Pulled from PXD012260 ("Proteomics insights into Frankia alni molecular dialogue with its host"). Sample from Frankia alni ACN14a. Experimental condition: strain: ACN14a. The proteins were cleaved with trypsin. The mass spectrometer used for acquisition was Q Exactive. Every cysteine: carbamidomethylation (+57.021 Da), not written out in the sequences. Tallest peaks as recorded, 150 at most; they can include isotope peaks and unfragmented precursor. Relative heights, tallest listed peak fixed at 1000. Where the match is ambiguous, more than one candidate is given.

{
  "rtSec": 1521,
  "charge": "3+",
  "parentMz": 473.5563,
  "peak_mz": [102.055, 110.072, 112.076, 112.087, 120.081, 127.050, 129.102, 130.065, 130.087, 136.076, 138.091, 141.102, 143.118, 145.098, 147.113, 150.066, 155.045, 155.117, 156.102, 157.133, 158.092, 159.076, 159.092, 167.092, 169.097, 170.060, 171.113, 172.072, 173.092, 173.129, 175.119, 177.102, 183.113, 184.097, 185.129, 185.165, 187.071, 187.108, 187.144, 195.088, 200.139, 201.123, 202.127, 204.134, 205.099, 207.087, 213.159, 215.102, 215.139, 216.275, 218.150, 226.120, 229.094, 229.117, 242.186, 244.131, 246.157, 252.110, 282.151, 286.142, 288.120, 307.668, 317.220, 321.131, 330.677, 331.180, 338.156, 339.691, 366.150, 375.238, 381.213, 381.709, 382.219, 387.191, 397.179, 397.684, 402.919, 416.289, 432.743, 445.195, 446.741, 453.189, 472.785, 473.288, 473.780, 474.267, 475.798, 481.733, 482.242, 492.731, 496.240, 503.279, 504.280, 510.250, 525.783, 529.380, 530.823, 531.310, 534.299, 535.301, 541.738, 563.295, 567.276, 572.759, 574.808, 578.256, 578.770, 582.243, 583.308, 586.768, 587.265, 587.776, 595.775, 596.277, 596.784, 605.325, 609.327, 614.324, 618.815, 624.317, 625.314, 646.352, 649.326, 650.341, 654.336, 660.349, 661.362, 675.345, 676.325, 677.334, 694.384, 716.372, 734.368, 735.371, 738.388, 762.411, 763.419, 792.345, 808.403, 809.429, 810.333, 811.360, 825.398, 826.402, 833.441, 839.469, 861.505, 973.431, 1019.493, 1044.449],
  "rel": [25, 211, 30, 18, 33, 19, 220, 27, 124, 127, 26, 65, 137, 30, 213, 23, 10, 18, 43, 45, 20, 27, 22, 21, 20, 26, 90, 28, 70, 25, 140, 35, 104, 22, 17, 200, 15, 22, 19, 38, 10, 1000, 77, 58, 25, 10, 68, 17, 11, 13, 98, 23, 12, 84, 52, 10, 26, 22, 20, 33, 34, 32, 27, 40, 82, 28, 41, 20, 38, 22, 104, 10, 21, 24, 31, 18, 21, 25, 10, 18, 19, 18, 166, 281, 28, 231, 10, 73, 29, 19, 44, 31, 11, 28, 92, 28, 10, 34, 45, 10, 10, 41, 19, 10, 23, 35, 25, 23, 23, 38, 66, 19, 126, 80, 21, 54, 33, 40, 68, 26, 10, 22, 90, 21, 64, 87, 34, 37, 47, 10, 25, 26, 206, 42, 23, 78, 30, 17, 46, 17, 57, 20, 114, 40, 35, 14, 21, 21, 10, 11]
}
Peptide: DLGNGHSEIDYAK [0.99]
Elemental formula: C60H91N17O23
Calculated mass: 1417.6474 Da
Explained intensity: 43%
Cleavages seen: 9 of 12
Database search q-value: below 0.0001
Protein: Dioxygenase hydroxylase component alpha subunit (FRAAL3402, Q0RKB2)
Residues: 248-260
Species: Frankia alni
Stretches of unproven order: D1-L2, N4-G5, S7-E8
Peak labels:
m/z 102.055: immonium E
m/z 110.072: immonium H
m/z 129.102: y1-H2O
m/z 130.087: y1-NH3
m/z 136.076: immonium Y
m/z 143.118: LG-CO internal
m/z 147.113: y1
m/z 167.092: GH-CO internal
m/z 171.113: LG internal
m/z 172.072: GN internal
m/z 195.088: GH internal
m/z 200.139: y2-H2O
m/z 201.123: a2
m/z 202.127: a2 M+1
m/z 218.150: y2
m/z 229.094: GNG internal
m/z 229.117: b2
m/z 286.142: b3
m/z 366.150: GNGH internal
m/z 381.213: y3
m/z 382.219: y3 M+1
m/z 445.195: SEID internal
m/z 481.733: y8++
m/z 496.240: y4
m/z 586.768: y11-H2O++
m/z 587.265: y11-NH3++
m/z 595.775: y11++
m/z 596.277: y11++ M+1
m/z 596.784: y11++ M+2
m/z 609.327: y5
m/z 810.333: b8
m/z 825.398: y7
m/z 826.402: y7 M+1